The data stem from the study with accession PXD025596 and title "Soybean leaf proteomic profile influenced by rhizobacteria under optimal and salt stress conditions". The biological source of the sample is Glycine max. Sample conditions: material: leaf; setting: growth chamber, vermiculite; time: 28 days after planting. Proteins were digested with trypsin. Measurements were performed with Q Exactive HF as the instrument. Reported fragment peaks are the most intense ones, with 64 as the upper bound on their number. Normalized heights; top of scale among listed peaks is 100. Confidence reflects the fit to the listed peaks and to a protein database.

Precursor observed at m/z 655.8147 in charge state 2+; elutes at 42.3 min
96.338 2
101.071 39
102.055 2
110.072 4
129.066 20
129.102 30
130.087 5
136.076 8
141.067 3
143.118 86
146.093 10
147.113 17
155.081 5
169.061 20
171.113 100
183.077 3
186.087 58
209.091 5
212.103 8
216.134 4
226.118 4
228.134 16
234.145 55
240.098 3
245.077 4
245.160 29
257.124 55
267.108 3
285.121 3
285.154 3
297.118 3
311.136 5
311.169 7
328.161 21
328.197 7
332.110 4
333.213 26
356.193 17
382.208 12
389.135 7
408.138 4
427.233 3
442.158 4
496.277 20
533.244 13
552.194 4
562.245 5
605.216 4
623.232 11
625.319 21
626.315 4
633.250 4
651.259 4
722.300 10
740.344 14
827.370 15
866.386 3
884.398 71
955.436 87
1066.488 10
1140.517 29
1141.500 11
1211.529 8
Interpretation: VAGQAGSDEYVSK, probability 0.99
Theoretical neutral mass: 1309.6150 Da | Cleavages seen: 11 of 12 | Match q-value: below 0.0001 | Neutral mass: 1309.615 Da
Assigned peaks: 101.071 imm Q, 102.055 imm E, 129.066 int AG, 129.102 y1-18, 130.087 y1-17, 136.076 imm Y, 143.118 a2, 147.113 y1, 171.113 b2, 186.087 int GQ, 216.134 y2-18, 228.134 b3, 234.145 y2, 245.077 int DE, 257.124 int AGQ, 328.161 int AGQA, 328.197 a4, 332.110 int SDE, 333.213 y3, 356.193 b4, 408.138 int DEY, 427.233 b5, 496.277 y4, 533.244 y10-18(2+), 562.245 y11-17(2+), 625.319 y5, 740.344 y6, 827.370 y7, 866.386 y8-18, 884.398 y8, 955.436 y9, 1140.517 y11